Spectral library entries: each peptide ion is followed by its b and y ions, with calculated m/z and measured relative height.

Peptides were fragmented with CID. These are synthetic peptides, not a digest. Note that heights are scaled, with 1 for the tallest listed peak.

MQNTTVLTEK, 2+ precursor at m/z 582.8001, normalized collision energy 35
260.106; 0.34 = b2
276.155; 0.03 = y2
295.181; 0.01 = y5²⁺
345.705; 0.01 = y6²⁺
374.149; 0.06 = b3
377.203; 0.18 = y3
396.229; 0.01 = y7²⁺
453.251; 0.01 = y8²⁺
475.197; 0.07 = b4
490.287; 0.17 = y4
517.280; 0.15 = y9²⁺
576.245; 0.01 = b5
589.356; 0.07 = y5
675.313; 0.03 = b6
690.403; 0.16 = y6
788.397; 0.03 = b7
791.451; 0.24 = y7
889.445; 0.04 = b8
905.494; 1.00 = y8
1018.487; 0.09 = b9
1033.552; 0.07 = y9

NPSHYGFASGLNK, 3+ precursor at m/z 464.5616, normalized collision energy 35
147.113; 0.04 = y1
212.103; 0.03 = b2
216.134; 0.02 = y4²⁺
218.601; 0.01 = b4²⁺
259.650; 0.26 = y5²⁺
261.156; 0.06 = y2
295.169; 0.20 = y6²⁺
299.135; 0.02 = b3
300.132; 0.04 = b5²⁺
328.643; 0.04 = b6²⁺
368.703; 0.13 = y7²⁺
374.240; 0.12 = y3
397.214; 0.04 = y8²⁺
402.177; 0.30 = b7²⁺
431.261; 0.46 = y4
436.194; 0.17 = b4
437.696; 0.51 = b8²⁺
478.745; 0.14 = y9²⁺
481.212; 0.12 = b9²⁺
509.723; 0.05 = b10²⁺
518.293; 1.00 = y5
547.275; 0.05 = y10²⁺
566.265; 0.25 = b11²⁺
589.330; 0.47 = y6
590.791; 0.40 = y11²⁺
599.257; 0.03 = b5
623.286; 0.06 = b12²⁺
639.317; 0.47 = y12²⁺
656.279; 0.07 = b6
736.399; 0.08 = y7
793.420; 0.08 = y8
803.347; 0.12 = b7
874.384; 0.05 = b8
956.484; 0.01 = y9
1018.438; 0.01 = b10

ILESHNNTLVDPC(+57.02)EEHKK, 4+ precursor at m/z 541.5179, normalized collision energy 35
181.108; 0.01 = y4³⁺
206.637; 0.01 = y3²⁺
224.122; 0.01 = y5³⁺
227.175; 0.12 = b2
271.158; 0.01 = y4²⁺
275.208; 0.01 = y2
277.466; 0.01 = y6³⁺
290.658; 0.01 = b5²⁺
335.680; 0.02 = y5²⁺
348.159; 0.01 = y8³⁺
356.218; 0.01 = b3
381.182; 0.01 = y9³⁺
404.701; 0.01 = b7²⁺
412.267; 0.01 = y3
418.876; 0.01 = y10³⁺
443.250; 0.01 = b4
452.559; 0.01 = y11³⁺
455.225; 0.10 = b8²⁺
464.221; 0.47 = y7²⁺
490.573; 0.01 = y12³⁺
511.767; 0.06 = b9²⁺
521.735; 0.03 = y8²⁺
528.588; 0.02 = y13³⁺
541.309; 0.01 = y4
561.301; 0.01 = b10²⁺
571.269; 0.16 = y9²⁺
574.274; 0.05 = y14³⁺
580.309; 0.01 = b5
603.285; 0.12 = y15³⁺
618.815; 0.06 = b11²⁺
627.811; 0.16 = y10²⁺
630.288; 0.01 = b16³⁺
646.299; 1.00 = y16³⁺
667.341; 0.02 = b12²⁺
670.352; 0.02 = y5
672.986; 0.01 = b17³⁺
678.335; 0.15 = y11²⁺
694.352; 0.01 = b6
735.356; 0.01 = y12²⁺
747.356; 0.01 = b13²⁺
792.378; 0.01 = y13²⁺
808.395; 0.01 = b7
811.878; 0.01 = b14²⁺
830.383; 0.01 = y6
860.907; 0.01 = y14²⁺
876.399; 0.01 = b15²⁺
909.442; 0.02 = b8
927.435; 0.01 = y7
944.928; 0.01 = b16²⁺
1008.976; 0.01 = b17²⁺
1022.527; 0.01 = b9
1025.487; 0.01 = y17²⁺
1042.462; 0.01 = y8
1121.595; 0.01 = b10
1141.531; 0.01 = y9
1236.622; 0.01 = b11

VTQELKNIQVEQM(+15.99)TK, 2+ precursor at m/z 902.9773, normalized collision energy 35
329.182; 0.01 = b3
395.196; 0.07 = y3
407.227; 0.03 = b7²⁺
440.216; 0.04 = y7²⁺
458.225; 0.16 = b4
463.769; 0.01 = b8²⁺
523.254; 0.14 = y4
571.309; 0.25 = b5
577.332; 0.01 = b10²⁺
652.297; 0.36 = y5
674.369; 0.10 = y11²⁺
699.404; 0.12 = b6
705.883; 0.01 = b12²⁺
738.890; 0.11 = y12²⁺
751.365; 0.32 = y6
779.401; 0.06 = b13²⁺
802.919; 0.17 = y13²⁺
813.446; 0.23 = b7
829.925; 0.05 = b14²⁺
853.443; 0.23 = y14²⁺
879.424; 0.39 = y7
926.531; 0.30 = b8
992.508; 0.33 = y8
1054.589; 0.21 = b9
1106.551; 1.00 = y9
1153.658; 0.35 = b10
1234.646; 0.52 = y10
1282.700; 0.24 = b11
1347.730; 0.21 = y11
1410.759; 0.10 = b12
1476.773; 0.05 = y12
1557.794; 0.05 = b13
1604.831; 0.01 = y13
1658.842; 0.03 = b14
1705.879; 0.01 = y14

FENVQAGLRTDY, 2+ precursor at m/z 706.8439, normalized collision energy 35
277.118; 0.14 = b2
297.108; 0.06 = y2
391.161; 0.18 = b3
398.156; 0.09 = y3
398.203; 0.09 = y7²⁺
462.233; 0.22 = y8²⁺
490.230; 0.26 = b4
508.270; 0.12 = b9²⁺
511.767; 0.01 = y9²⁺
554.257; 0.66 = y4
558.793; 0.07 = b10²⁺
568.788; 0.06 = y10²⁺
616.307; 1.00 = b11²⁺
618.288; 0.16 = b5
633.310; 0.02 = y11²⁺
667.341; 0.12 = y5
689.325; 0.34 = b6
724.362; 0.68 = y6
746.347; 0.03 = b7
795.400; 0.66 = y7
859.431; 0.25 = b8
923.458; 0.67 = y8
1015.532; 0.43 = b9
1022.527; 0.14 = y9
1116.580; 0.13 = b10
1136.569; 0.26 = y10
1231.607; 0.03 = b11
1265.612; 0.01 = y11

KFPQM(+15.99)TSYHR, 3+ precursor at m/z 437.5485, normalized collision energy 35
138.589; 0.01 = b2²⁺
156.593; 0.01 = y2²⁺
175.119; 0.03 = y1
187.115; 0.01 = b3²⁺
238.124; 0.01 = y3²⁺
251.145; 0.02 = b4²⁺
276.171; 0.07 = b2
281.640; 0.02 = y4²⁺
312.178; 0.06 = y2
324.662; 0.08 = b5²⁺
332.164; 0.03 = y5²⁺
373.223; 0.02 = b3
375.186; 0.05 = b6²⁺
405.682; 0.09 = y6²⁺
418.702; 0.05 = b7²⁺
469.711; 0.03 = y7²⁺
475.241; 0.20 = y3
500.234; 0.04 = b8²⁺
501.282; 0.07 = b4
518.237; 1.00 = y8²⁺
562.273; 0.14 = y4
568.763; 0.04 = b9²⁺
591.772; 0.69 = y9²⁺
648.317; 0.02 = b5
663.321; 0.10 = y5
749.365; 0.01 = b6
810.356; 0.02 = y6
836.397; 0.01 = b7
938.415; 0.01 = y7
999.460; 0.01 = b8

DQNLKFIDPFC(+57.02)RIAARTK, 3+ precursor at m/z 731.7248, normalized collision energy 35
238.153; 0.01 = y4²⁺
244.093; 0.03 = b2
248.160; 0.01 = y2
300.161; 0.01 = b5²⁺
330.214; 0.01 = y6²⁺
358.136; 0.02 = b3
404.262; 0.01 = y3
408.264; 0.01 = y7²⁺
430.237; 0.01 = b7²⁺
471.220; 0.04 = b4
475.299; 0.01 = y4
488.279; 0.02 = y8²⁺
536.277; 0.01 = b9²⁺
546.336; 0.21 = y5
599.315; 0.02 = b5
610.340; 1.00 = y10²⁺
659.420; 0.01 = y6
667.854; 0.03 = y11²⁺
689.827; 0.02 = b11²⁺
746.383; 0.03 = b6
767.877; 0.01 = b12²⁺
797.930; 0.15 = y13²⁺
815.521; 0.01 = y7
824.419; 0.01 = b13²⁺
859.467; 0.04 = b7
861.977; 0.12 = y14²⁺
895.456; 0.01 = b15²⁺
918.519; 0.04 = y15²⁺
973.507; 0.02 = b16²⁺
974.494; 0.28 = b8
975.541; 0.10 = y16²⁺
975.552; 0.10 = y8
1039.570; 0.01 = y17²⁺
1071.547; 0.01 = b9
1122.620; 0.01 = y9
1218.615; 0.01 = b10
1219.673; 0.01 = y10
1334.700; 0.01 = y11

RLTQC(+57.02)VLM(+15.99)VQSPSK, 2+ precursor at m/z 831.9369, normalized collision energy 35
234.145; 0.01 = y2
270.192; 0.06 = b2
331.198; 0.39 = y3
371.240; 0.14 = b3
418.230; 0.37 = y4
436.245; 0.03 = b7²⁺
453.242; 0.04 = y8²⁺
499.299; 0.16 = b4
546.288; 0.21 = y5
559.296; 0.06 = b9²⁺
582.791; 0.03 = y10²⁺
623.326; 0.08 = b10²⁺
645.357; 0.37 = y6
646.820; 0.21 = y11²⁺
697.344; 0.16 = y12²⁺
715.368; 0.21 = b12²⁺
758.398; 1.00 = b6
792.392; 0.34 = y7
871.482; 0.44 = b7
905.476; 0.07 = y8
1004.544; 0.05 = y9
1018.517; 0.20 = b8
1117.586; 0.31 = b9
1164.575; 0.03 = y10
1245.644; 0.53 = b10
1332.676; 0.71 = b11
1393.681; 0.01 = y12
1506.766; 0.05 = y13
1516.761; 0.11 = b13

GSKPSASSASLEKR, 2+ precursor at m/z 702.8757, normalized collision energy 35
273.156; 0.02 = b3
303.214; 0.15 = y2
308.158; 0.01 = b7²⁺
370.208; 0.02 = b4
387.193; 0.01 = b9²⁺
432.257; 0.03 = y3
439.241; 0.02 = y8²⁺
457.241; 0.01 = b5
474.759; 0.01 = y9²⁺
487.251; 0.01 = b11²⁺
518.275; 0.02 = y10²⁺
528.278; 0.04 = b6
545.341; 0.02 = y4
566.801; 0.43 = y11²⁺
615.310; 0.03 = b7
630.849; 0.25 = y12²⁺
632.373; 0.07 = y5
674.365; 0.02 = y13²⁺
773.379; 0.02 = b9
790.442; 0.10 = y7
860.411; 0.01 = b10
877.474; 0.20 = y8
948.511; 0.08 = y9
973.495; 0.02 = b11
1035.543; 0.08 = y10
1102.537; 0.15 = b12
1132.596; 1.00 = y11
1230.632; 0.08 = b13
1260.691; 0.01 = y12

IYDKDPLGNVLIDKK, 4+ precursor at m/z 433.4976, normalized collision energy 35
130.750; 0.02 = y3³⁺
147.113; 0.03 = y1
168.444; 0.01 = y4³⁺
195.621; 0.01 = y3²⁺
206.139; 0.01 = y5³⁺
239.162; 0.01 = y6³⁺
252.163; 0.08 = y4²⁺
260.642; 0.01 = b4²⁺
275.208; 0.29 = y2
277.155; 0.31 = b2
277.176; 0.31 = y7³⁺
296.183; 0.01 = y8³⁺
308.705; 0.05 = y5²⁺
358.239; 0.06 = y6²⁺
366.682; 0.69 = b6²⁺
390.235; 0.22 = y3
392.182; 0.06 = b3
415.261; 0.08 = y7²⁺
423.224; 0.08 = b7²⁺
447.270; 0.01 = y12³⁺
451.735; 0.01 = b8²⁺
503.319; 1.00 = y4
508.756; 0.33 = b9²⁺
520.277; 0.05 = b4
528.959; 0.01 = b14³⁺
539.966; 0.07 = y14³⁺
548.840; 0.83 = y10²⁺
558.290; 0.51 = b10²⁺
606.353; 0.20 = y11²⁺
614.832; 0.10 = b11²⁺
616.403; 0.25 = y5
635.304; 0.17 = b5
670.401; 0.07 = y12²⁺
671.374; 0.03 = b12²⁺
715.471; 0.03 = y6
727.914; 0.02 = y13²⁺
728.888; 0.22 = b13²⁺
732.356; 0.09 = b6
792.935; 0.01 = b14²⁺
809.446; 0.01 = y14²⁺
829.514; 0.01 = y7
845.440; 0.02 = b7
886.536; 0.03 = y8
902.462; 0.01 = b8
999.620; 0.01 = y9
1016.505; 0.06 = b9
1096.672; 0.01 = y10
1115.573; 0.02 = b10
1211.699; 0.01 = y11
1228.657; 0.01 = b11